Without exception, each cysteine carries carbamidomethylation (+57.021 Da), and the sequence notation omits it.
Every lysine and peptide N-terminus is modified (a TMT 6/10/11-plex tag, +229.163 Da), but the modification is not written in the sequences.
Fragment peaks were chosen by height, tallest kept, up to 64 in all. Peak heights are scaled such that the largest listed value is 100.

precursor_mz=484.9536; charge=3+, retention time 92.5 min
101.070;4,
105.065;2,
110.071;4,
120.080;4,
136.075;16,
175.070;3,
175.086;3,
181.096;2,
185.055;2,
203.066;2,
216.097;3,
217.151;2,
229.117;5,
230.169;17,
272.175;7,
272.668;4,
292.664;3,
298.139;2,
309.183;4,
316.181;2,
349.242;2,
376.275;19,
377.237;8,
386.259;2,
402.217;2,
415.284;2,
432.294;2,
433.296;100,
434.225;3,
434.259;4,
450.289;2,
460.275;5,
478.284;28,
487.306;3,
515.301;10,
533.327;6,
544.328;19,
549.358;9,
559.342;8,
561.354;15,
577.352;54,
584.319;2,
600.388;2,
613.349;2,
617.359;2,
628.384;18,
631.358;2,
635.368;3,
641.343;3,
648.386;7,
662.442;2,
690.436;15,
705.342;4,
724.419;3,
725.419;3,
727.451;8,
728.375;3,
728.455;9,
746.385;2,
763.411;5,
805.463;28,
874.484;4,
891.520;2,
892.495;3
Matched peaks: y1 +K = 376.275; y2 +G = 433.296; y2^2+ = 217.151; y3 +Q = 561.354; y4 +S = 648.386; y5 +D = 763.411; b1 +F = 377.237; b2 +T = 478.284; b3 +V = 577.352; b4 +L = 690.436; b5 +D = 805.463; b6 +S = 892.495; y2-H2O = 415.284; y3-NH3 = 544.328; y3-NH3^2+ = 272.668; y4-NH3 = 631.358; y4-NH3^2+ = 316.181; y5-NH3 = 746.385; b2-H2O = 460.275; b3-H2O = 559.342; b6-H2O = 874.484; a1 = 349.242; a2 = 450.289; a3 = 549.358; a4 = 662.442; int(DS-CO) = 175.070; int(DS-H2O) = 185.055; int(DS) = 203.066; int(SQ) = 216.097; int(LD) = 229.117; immonium Q = 101.070; immonium F = 120.080; tag ion = 230.169
Match: FTVLDSQGK (prob. 0.99)
Molecular formula: C60[13C]8H111N13[15N]2O19
Precursor mass error: -0.0 ppm
Intensity explained: 74%
Cleavages seen: 8 of 8
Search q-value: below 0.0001
From protein: UDP-glucose glycoprotein glucosyltransferase 1 (UGGT1, A0ABI7YAP5)
Position in protein: 723-731
Neutral mass: 1451.839 Da

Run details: Species: Felis catus. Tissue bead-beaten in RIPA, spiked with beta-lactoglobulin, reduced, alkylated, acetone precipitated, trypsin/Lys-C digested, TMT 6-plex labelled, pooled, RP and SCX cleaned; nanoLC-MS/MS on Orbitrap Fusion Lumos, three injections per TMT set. The sample: material: kidney cortex. Digestion was done with trypsin. These spectra were measured on Orbitrap Fusion Lumos.